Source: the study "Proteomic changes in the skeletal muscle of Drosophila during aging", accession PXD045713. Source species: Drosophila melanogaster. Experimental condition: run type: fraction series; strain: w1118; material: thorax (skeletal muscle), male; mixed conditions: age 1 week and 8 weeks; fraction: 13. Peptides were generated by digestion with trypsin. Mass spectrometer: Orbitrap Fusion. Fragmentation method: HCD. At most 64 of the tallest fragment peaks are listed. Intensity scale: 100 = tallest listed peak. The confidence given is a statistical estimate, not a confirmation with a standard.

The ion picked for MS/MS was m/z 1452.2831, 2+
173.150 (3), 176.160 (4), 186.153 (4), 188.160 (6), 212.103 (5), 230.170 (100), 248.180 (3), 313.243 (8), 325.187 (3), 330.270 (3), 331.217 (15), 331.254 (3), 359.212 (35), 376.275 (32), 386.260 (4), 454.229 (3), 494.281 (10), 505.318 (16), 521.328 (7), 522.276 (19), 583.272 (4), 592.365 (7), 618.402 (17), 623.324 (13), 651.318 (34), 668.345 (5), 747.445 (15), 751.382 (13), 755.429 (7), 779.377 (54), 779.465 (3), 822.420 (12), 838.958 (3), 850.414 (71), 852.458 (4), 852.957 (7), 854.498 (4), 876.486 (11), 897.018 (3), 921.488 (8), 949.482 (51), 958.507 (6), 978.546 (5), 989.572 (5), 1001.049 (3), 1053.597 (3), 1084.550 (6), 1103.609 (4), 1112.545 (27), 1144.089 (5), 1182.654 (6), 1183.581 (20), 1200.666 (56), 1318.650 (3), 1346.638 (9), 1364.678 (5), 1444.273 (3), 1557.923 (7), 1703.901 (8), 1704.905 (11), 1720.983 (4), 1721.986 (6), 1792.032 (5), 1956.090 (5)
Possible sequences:
#1 (tmt)-EYEQAVYAYK(tmt)PNIEELEK(tmt) (confidence 99%)
Modifications: a TMT 6/10/11-plex tag on the N-terminus, a TMT 6/10/11-plex tag on K10 and a TMT 6/10/11-plex tag on K18
Chemical formula: C125[13C]12H210N25[15N]3O40
Monoisotopic mass: 2902.5573 Da
Cleavages seen: 17 of 17
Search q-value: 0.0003
Source protein: Alpha-actinin, sarcomeric (Actn, P18091)
Protein positions: 705-722
Protein's organism: Drosophila melanogaster
Observed mass: 2902.552 Da
Order not fixed by the main ion series: none
Interpreted peaks: y1 +K(tmt) 376.28, y2 +E 505.32, y3 +L 618.40, y4 +E 747.45, y5 +E 876.49, y6 +I 989.57, y7 +N 1103.61, y8 +P 1200.67, y9 +K(tmt) 1557.92, y9^2 779.47, y10 +Y 1720.98, y11 +A 1792.03, b1 +(tmt)-E 359.21, b2 +Y 522.28, b3 +E 651.32, b4 +Q 779.38, b5 +A 850.41, b6 +V 949.48, b7 +Y 1112.55, b8 +A 1183.58, b9 +Y 1346.64, b10 +K(tmt) 1703.90, b10^2 852.46, y8-18 1182.65, a1 331.22, a2 494.28, a3 623.32, a4 751.38, a5 822.42, a6 921.49, a7 1084.55, a9 1318.65, internal PN 212.10, internal PNI 325.19, internal PNIE 454.23, internal YK(tmt) 521.33, internal PNIEE 583.27, internal AYK(tmt) 592.37, internal YAYK(tmt) 755.43, intact tag 230.17, b10^2+i 852.96, b10+i 1704.91, y10+i 1721.99